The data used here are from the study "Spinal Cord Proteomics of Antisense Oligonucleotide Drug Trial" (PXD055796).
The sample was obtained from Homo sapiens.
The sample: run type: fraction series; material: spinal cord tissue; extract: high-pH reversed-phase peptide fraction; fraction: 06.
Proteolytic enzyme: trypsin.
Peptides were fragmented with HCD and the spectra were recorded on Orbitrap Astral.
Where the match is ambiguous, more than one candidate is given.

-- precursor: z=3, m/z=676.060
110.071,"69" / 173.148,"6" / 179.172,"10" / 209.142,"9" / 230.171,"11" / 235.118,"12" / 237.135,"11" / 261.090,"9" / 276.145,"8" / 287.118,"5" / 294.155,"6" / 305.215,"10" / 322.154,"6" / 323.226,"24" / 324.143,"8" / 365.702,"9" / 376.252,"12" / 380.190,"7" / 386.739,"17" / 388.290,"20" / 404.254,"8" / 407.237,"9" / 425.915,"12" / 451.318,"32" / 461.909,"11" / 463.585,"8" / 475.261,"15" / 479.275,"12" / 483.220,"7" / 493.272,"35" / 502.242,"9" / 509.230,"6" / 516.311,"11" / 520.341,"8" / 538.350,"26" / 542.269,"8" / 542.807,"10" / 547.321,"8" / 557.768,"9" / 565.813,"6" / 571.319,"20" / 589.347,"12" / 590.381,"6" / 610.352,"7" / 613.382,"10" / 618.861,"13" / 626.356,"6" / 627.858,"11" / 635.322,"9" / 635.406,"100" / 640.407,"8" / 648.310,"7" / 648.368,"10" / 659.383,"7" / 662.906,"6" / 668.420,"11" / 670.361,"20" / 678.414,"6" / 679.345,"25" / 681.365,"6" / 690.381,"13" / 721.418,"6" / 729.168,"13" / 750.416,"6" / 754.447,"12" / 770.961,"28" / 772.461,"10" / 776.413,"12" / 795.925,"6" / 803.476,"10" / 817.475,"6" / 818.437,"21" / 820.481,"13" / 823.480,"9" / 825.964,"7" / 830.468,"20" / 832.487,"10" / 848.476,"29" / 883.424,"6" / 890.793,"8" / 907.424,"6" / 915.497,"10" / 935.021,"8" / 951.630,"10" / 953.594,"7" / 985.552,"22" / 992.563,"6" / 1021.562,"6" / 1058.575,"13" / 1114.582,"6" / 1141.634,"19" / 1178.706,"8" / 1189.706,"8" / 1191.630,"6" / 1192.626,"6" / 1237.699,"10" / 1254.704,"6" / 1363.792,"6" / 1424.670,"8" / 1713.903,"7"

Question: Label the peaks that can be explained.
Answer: 110.07 is H immonium | 209.14 is internal-VH-CO | 235.12 is internal-HP | 237.14 is internal-VH | 294.16 is internal-HVG | 305.22 is cleaved tag | 322.15 is internal-HPS | 376.25 is b1 | 386.74 is y4²⁺ | 407.24 is internal-HVGI | 451.32 is y1 | 493.27 is b7²⁺ | 520.34 is y2-H2O | 538.35 is y2 | 542.81 is b8²⁺ | 547.32 is b3 | 571.32 is b9²⁺ | 618.86 is b10-H2O²⁺ | 627.86 is b10²⁺ | 635.41 is y3 | 648.37 is b4 | 754.45 is y4-H2O | 772.46 is y4 | 820.48 is a6 | 825.96 is y13²⁺ | 830.47 is b6-H2O | 848.48 is b6 | 985.55 is b7 | 1141.63 is b9 | 1178.71 is y8 | 1237.70 is b10-NH3 | 1254.70 is b10

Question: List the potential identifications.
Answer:
1. [+304.2071]-ANGTTVHVGIHPSK[+304.2071] [confident, 99%]

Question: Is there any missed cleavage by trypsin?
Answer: Zero.

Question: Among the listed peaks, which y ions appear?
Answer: y1, y2, y3, y4, y8 and y13.